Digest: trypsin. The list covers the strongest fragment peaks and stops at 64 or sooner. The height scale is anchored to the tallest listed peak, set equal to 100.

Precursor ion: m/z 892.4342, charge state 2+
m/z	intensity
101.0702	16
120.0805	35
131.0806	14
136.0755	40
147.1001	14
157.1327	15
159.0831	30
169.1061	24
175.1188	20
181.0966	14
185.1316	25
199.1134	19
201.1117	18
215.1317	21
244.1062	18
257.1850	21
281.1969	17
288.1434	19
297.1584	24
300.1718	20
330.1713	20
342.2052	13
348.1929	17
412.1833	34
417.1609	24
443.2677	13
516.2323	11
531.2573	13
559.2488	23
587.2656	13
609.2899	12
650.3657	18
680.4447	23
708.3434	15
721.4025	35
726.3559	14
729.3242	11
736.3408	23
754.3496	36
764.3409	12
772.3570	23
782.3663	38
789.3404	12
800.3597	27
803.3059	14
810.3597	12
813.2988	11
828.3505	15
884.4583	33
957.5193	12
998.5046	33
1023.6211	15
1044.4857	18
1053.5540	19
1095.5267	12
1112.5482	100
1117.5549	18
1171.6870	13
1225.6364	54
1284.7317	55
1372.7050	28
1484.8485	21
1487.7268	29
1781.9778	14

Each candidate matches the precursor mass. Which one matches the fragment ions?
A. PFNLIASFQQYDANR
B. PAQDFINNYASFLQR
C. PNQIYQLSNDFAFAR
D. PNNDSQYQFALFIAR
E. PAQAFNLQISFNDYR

It is B, PAQDFINNYASFLQR.

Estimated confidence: strong
Peak assignments: 101.0702 [immonium Q] | 120.0805 [immonium F] | 136.0755 [immonium Y] | 175.1188 [y1] | 297.1584 [b3] | 348.1929 [internal SFL] | 412.1833 [b4] | 531.2573 [a5] | 559.2488 [b5] | 650.3657 [y5] | 721.4025 [y6] | 884.4583 [y7] | 998.5046 [y8] | 1095.5267 [y9-NH3] | 1112.5482 [y9] | 1225.6364 [y10] | 1372.7050 [y11] | 1487.7268 [y12]